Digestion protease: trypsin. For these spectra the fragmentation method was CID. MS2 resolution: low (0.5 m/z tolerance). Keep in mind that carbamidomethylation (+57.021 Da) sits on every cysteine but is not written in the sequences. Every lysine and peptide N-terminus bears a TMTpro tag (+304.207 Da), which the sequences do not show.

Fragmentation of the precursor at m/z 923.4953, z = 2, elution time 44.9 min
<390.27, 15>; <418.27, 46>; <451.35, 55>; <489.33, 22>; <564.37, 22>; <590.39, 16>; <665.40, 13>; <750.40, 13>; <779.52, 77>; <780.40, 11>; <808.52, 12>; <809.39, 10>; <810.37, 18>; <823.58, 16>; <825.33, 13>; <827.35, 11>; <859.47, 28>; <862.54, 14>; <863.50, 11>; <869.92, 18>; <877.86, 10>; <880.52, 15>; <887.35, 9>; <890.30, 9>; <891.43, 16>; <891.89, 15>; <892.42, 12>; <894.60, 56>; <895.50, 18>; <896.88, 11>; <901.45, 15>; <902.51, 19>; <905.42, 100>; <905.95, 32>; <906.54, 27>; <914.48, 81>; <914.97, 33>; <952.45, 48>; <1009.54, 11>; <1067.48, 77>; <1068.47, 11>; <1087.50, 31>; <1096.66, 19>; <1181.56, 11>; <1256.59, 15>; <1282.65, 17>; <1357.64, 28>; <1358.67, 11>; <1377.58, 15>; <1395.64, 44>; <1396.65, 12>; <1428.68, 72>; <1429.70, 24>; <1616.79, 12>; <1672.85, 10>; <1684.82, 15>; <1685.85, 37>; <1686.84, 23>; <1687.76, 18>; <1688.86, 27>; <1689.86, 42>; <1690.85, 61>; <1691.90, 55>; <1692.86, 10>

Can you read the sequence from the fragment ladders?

The precursor appears at m/z 923.4953 with charge 2+; its neutral mass is 1844.976 Da.

y fragments, read from the C-terminus, starting with one water and one proton (19.018):
y1 451.35: +432.33 = K(+304.21)
y2 564.37: +113.02 = L/I
y3 665.40: +101.03 = T
y4 779.52: +114.12 = N
y5 894.60: +115.08 = D
y6 1009.54: +114.94 = D
y7 1096.66: +87.12 = S
y8 1256.59: +159.93 = C(+57.02)
y9 1357.64: +101.05 = T
y10 1428.68: +71.04 = A
Spacing between the final y ion and MH+: 417.30 = L/I with the terminal +304.21

From a start of one proton (1.007), the b ions read from the N-terminal end:
b1 418.27: +417.26 = L/I with the terminal +304.21
b2 489.33: +71.06 = A
b3 590.39: +101.06 = T
b4 750.40: +160.01 = C(+57.02)
b6 952.45: +202.05 = maybe A + M, or D + S, or T + T; order not shown
b7 1067.48: +115.03 = D
b8 1181.56: +114.08 = N
b9 1282.65: +101.09 = T
b10 1395.64: +112.99 = L/I
Last b -> MH+ - H2O (whole peptide): 432.33 = K(+304.21)

It matches IATCSDDNTLK, which is 1844.980 Da by calculation. The masses do not tell L from I, so that choice is not read from the ladders.

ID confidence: 0.99
Annotation: a1 390.27 | b1 418.27 | y1 451.35 | b2 489.33 | y2 564.37 | b3 590.39 | y3 665.40 | b4 750.40 | y4 779.52 | y4 M+1 780.40 | y5 894.60 | y5 M+1 895.50 | precursor-H2O++ 914.48 | b6 952.45 | y6 1009.54 | b7 1067.48 | b7 M+1 1068.47 | y7 1096.66 | b8 1181.56 | y8 1256.59 | b9 1282.65 | y9 1357.64 | y9 M+1 1358.67 | b10-H2O 1377.58 | b10 1395.64 | b10 M+1 1396.65 | y10 1428.68 | y10 M+1 1429.70